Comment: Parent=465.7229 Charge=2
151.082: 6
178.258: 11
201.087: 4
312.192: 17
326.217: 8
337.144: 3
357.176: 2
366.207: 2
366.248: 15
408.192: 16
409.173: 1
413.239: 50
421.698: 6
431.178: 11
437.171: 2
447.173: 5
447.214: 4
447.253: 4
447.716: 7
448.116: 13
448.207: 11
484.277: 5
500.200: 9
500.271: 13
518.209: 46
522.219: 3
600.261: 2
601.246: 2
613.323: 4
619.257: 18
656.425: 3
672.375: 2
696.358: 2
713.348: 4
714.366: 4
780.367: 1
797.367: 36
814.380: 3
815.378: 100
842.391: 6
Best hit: SETEATPVP (confident)
Elemental formula: C39H63N9O17; Calculated mass: 929.4342 Da; Cleavages seen: 6 of 8; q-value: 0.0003; Protein match: Microtubule-associated protein 4 (MAP4, P27816); Position in protein: 580-588; Taxon: Homo sapiens; Order not shown by the fragments: S1-E2, P7-V8
Fragment annotation: 201.087 internal EA; 312.192 y3; 413.239 y4; 431.178 internal ETEA; 447.173 b4; 484.277 y5; 500.200 b5-H2O; 518.209 b5; 601.246 b6-H2O; 613.323 y6; 619.257 b6; 696.358 y7-H2O; 714.366 y7; 797.367 b8-H2O; 815.378 b8

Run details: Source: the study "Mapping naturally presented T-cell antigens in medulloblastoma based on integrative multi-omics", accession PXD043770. Derived from Homo sapiens. Sample conditions: material: brain tumor tissue; clinical group: medulloblastoma; extract: HLA class I immunoprecipitation (W6/32). No protease digestion was performed before the peptides were measured. Data were collected with CID fragmentation on Orbitrap Fusion Lumos.